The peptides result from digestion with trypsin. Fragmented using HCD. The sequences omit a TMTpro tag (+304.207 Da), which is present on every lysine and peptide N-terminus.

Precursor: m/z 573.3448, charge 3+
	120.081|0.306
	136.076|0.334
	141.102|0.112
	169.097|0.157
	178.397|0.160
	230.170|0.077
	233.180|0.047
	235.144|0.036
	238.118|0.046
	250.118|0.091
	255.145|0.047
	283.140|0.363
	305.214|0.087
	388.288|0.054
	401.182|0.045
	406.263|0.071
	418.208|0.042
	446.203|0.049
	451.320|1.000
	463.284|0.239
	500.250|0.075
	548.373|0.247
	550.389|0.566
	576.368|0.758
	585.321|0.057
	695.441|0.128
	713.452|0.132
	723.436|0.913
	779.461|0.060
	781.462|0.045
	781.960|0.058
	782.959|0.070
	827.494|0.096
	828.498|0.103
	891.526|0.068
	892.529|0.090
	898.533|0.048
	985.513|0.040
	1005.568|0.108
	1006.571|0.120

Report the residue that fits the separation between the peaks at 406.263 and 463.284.
Between the peaks lies a gap of 57.021, matching glycine (G), for which the residue mass is 57.021.

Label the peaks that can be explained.
imm F 120.081 | imm Y 136.076 | int PA-28 141.102 | int PA 169.097 | int PAN 283.140 | cleaved tag 305.214 | b1 406.263 | int PANY 446.203 | y1 451.320 | b2 463.284 | a3 548.373 | y2 550.389 | b3 576.368 | y3-18 695.441 | y3 713.452 | b4 723.436 | y4 827.494 | b6 891.526 | y5 898.533 | b7 1005.568 | b7 13C 1006.571

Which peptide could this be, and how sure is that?
TGIFPANYVK (confidence 0.99)

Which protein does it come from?
[PSI+] inducibility protein 3 (PIN3, Q06449), residues 100 to 109.

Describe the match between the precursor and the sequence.
Taking 573.3426 as the calculated m/z, the error equals +3.8 ppm.

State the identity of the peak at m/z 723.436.
m/z 723.436 is identified as b4, representing the first 4 residues (TGIF), charge 1+.

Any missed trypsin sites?
No.